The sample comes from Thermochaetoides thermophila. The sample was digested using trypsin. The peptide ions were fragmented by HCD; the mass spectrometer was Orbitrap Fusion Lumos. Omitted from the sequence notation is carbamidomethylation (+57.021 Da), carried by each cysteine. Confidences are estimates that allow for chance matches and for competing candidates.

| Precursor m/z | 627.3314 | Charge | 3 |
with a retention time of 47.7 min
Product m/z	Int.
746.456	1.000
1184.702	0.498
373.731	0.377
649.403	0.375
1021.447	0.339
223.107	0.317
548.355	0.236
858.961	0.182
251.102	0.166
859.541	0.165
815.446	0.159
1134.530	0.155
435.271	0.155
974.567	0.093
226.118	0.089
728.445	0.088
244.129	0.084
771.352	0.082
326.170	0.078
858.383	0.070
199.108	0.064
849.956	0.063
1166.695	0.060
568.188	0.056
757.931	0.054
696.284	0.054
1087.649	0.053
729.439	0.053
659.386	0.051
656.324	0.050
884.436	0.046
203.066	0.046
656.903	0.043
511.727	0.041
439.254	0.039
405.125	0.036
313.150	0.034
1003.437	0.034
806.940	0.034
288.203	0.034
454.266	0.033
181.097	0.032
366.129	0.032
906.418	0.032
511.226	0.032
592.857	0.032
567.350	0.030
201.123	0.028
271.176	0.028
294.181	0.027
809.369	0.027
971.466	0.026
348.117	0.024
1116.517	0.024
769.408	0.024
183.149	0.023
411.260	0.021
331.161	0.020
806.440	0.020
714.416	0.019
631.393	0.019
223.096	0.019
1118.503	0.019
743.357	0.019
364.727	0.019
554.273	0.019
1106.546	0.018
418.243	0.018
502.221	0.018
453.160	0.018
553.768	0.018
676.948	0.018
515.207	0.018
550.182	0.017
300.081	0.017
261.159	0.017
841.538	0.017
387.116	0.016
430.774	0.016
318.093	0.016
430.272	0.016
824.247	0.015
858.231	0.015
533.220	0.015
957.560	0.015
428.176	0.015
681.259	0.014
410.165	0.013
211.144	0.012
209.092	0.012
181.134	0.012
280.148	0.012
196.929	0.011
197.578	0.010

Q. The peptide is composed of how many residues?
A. 16 residues.

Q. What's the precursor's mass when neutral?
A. The neutral mass is 1878.972 Da, from (m/z − 1.00728) × 3.

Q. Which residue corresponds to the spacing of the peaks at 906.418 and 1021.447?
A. A difference of 115.029 is observed; it matches aspartate (D), residue mass 115.027.

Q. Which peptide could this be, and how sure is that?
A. YSDSDKPLDLPTLFLR (secure, 99%)

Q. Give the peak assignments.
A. [(181.097, "int PT-H2O"), (183.149, "int PL-CO"), (199.108, "int PT"), (203.066, "int SD"), (211.144, "int PL"), (223.107, "a(2)+"), (244.129, "int DK"), (251.102, "b(2)+"), (261.159, "int LF"), (271.176, "y(2)-NH3+"), (288.203, "y(2)+"), (300.081, "int DSD-H2O"), (313.150, "int SDK-H2O"), (318.093, "int DSD"), (326.170, "int PLD"), (331.161, "int SDK"), (348.117, "b(3)-H2O+"), (364.727, "y(6)-H2O++"), (366.129, "b(3)+"), (373.731, "y(6)++"), (405.125, "int SDSD"), (418.243, "y(3)-NH3+"), (430.272, "y(7)++"), (430.774, "y(7)++ 13C"), (435.271, "y(3)+"), (439.254, "int PLDL"), (453.160, "b(4)+"), (454.266, "int DKPL"), (502.221, "b(9)-H2O++"), (511.226, "b(9)++"), (548.355, "y(4)+"), (550.182, "b(5)-H2O+"), (568.188, "b(5)+"), (592.857, "y(10)++"), (631.393, "y(5)-H2O+"), (649.403, "y(5)+"), (656.903, "y(11)++"), (696.284, "b(6)+"), (714.416, "y(12)++"), (728.445, "y(6)-H2O+"), (746.456, "y(6)+"), (757.931, "y(13)++"), (806.440, "y(14)-H2O++"), (806.940, "y(14)-H2O++ 13C"), (815.446, "y(14)++"), (849.956, "y(15)-H2O++"), (858.961, "y(15)++"), (859.541, "y(7)+"), (906.418, "b(8)+"), (974.567, "y(8)+"), (1003.437, "b(9)-H2O+"), (1021.447, "b(9)+"), (1087.649, "y(9)+"), (1116.517, "b(10)-H2O+"), (1134.530, "b(10)+"), (1166.695, "y(10)-H2O+"), (1184.702, "y(10)+")]

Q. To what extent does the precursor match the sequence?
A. The expected m/z is 627.3315, making the error -0.2 ppm.

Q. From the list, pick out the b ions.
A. b2, b3, b4, b5, b6, b8, b9 and b10.

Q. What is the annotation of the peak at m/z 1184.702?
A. Identity of m/z 1184.702: y(10)+ - the last 10 residues (PLDLPTLFLR), charge 1+.